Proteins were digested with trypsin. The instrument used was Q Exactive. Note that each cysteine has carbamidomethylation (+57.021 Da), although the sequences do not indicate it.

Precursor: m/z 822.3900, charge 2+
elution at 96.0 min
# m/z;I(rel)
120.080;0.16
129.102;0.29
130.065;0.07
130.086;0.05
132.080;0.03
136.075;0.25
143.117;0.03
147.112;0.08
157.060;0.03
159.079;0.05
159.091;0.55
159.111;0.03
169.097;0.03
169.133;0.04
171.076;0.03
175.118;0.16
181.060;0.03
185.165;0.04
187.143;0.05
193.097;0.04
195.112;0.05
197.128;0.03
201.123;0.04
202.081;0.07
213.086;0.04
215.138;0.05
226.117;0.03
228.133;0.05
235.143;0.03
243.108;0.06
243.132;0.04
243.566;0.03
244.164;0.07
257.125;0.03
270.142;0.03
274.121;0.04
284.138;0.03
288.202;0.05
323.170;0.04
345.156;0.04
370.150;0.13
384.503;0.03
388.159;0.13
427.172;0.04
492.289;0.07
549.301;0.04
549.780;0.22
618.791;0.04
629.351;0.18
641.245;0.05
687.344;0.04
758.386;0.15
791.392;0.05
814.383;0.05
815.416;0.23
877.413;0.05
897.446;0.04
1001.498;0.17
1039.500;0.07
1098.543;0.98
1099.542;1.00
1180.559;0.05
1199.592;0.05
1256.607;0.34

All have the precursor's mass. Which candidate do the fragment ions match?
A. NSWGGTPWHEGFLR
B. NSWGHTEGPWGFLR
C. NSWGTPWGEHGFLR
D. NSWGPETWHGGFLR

Answer: C

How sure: near certain
Identified fragments:
mz,ion
120.080,imm F
159.091,imm W
175.118,y1
202.081,b2
284.138,int(PW)
288.202,y2
345.156,int(WGT)
370.150,b3-H2O
388.159,b3
427.172,b4-H2O
492.289,y4
549.780,y9^2
629.351,y5
758.386,y6
815.416,y7
1001.498,y8
1098.543,y9
1099.542,y9 isotope
1199.592,y10
1256.607,y11